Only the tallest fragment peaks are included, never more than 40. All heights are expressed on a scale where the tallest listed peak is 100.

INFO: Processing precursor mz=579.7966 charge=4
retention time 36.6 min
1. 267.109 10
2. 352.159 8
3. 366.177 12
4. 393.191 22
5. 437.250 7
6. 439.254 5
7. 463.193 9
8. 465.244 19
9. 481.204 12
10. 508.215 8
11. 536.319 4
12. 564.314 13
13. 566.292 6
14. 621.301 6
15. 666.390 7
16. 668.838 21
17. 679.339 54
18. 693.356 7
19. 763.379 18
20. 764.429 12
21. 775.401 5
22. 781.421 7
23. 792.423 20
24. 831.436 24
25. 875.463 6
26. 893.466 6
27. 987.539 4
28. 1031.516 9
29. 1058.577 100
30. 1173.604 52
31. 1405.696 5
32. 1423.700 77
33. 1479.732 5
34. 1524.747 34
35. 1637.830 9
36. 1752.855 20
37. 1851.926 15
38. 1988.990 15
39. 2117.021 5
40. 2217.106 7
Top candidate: VVEHVDITSYDARPIIDSMR
Posterior probability: 99%
Could also be: none
Molecular formula: C100H162N28O33S
Calculated monoisotopic mass: 2315.1580 Da
Mass error: -0.3 ppm
Share of listed intensity explained: 89%
Protein match: Deoxyhypusine synthase-like protein (CC_0359, Q9AB72)
Order not fixed by the main ion series: V2-E3, P14-I15, S18-R20
Identified fragments: 393.191 = y3, 508.215 = y4, 621.301 = y5, 831.436 = y7, 987.539 = y8, 1058.577 = y9, 1173.604 = y10, 668.838 = y11++, 1423.700 = y12, 1524.747 = y13, 1637.830 = y14, 1752.855 = y15, 1851.926 = y16, 1988.990 = y17, 2217.106 = y19, 465.244 = b4, 564.314 = b5, 679.339 = b6, 792.423 = b7, 893.466 = b8, 1405.696 = y12-H2O, 875.463 = b8-H2O, 437.250 = a4, 536.319 = a5, 764.429 = a7, 267.109 = int EH, 352.159 = int HVD, 366.177 = int VEH, 439.254 = int PIID, 481.204 = int EHVD

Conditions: The sample was taken from Caulobacter vibrioides NA1000. Sample details: strain: NA1000; material: whole cells. The peptides come from proteins digested with trypsin. The experiment used timsTOF Pro as its mass spectrometer.